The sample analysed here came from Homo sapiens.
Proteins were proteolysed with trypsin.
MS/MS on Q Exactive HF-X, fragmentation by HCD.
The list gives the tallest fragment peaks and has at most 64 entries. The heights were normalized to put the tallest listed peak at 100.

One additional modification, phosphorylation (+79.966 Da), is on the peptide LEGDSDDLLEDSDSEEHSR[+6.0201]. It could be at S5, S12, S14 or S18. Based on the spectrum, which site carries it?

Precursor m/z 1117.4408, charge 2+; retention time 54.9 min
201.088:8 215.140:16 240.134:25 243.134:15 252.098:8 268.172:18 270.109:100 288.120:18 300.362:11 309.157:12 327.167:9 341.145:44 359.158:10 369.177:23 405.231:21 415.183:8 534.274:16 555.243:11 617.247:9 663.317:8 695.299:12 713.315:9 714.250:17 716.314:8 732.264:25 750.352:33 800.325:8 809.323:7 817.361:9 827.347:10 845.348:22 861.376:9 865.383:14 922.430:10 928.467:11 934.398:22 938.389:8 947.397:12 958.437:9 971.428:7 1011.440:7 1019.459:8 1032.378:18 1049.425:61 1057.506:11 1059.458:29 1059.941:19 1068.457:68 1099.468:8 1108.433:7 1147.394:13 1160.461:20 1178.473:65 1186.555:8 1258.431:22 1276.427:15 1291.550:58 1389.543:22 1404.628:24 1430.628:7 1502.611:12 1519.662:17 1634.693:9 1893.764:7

S12 bears the modification, and the peptide is LEGDSDDLLEDS[+79.9663]DSEEHSR[+6.0201]. The ions y6 at 750.352 and y7 at 865.383 fit S12 and not S14. There is a fit between y2 at 268.172, y3 at 405.231 and y6 at 750.352 and S12, and none between y2 at 268.172, y3 at 405.231 and y6 at 750.352 and S18. Compatible with b7 at 732.264, b8 at 845.348 and y11 at 1389.543: S12. Not compatible: S5.

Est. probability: 99%
Peak identities: a2 (215.140), b2 (243.134), y2 (268.172), y3 (405.231), b4 (415.183), y4 (534.274), b6 (617.247), y5 (663.317), b7-H2O (714.250), b7 (732.264), y6 (750.352), y13-H2O++ (800.325), y13++ (809.323), a8 (817.361), b8-H2O (827.347), b8 (845.348), y15-H3PO4++ (861.376), y7 (865.383), y8-H3PO4 (934.398), y17-H3PO4++ (947.397), b9 (958.437), y8 (1032.378), y9-H3PO4 (1049.425), precursor-H3PO4++ (1068.457), precursor-H2O++ (1108.433), y9 (1147.394), y10-H3PO4 (1178.473), y10-H2O (1258.431), y10 (1276.427), y11-H3PO4 (1291.550), y11 (1389.543), y12-H3PO4 (1404.628), y12 (1502.611), y13-H3PO4 (1519.662), y14-H3PO4 (1634.693), y17-H3PO4 (1893.764)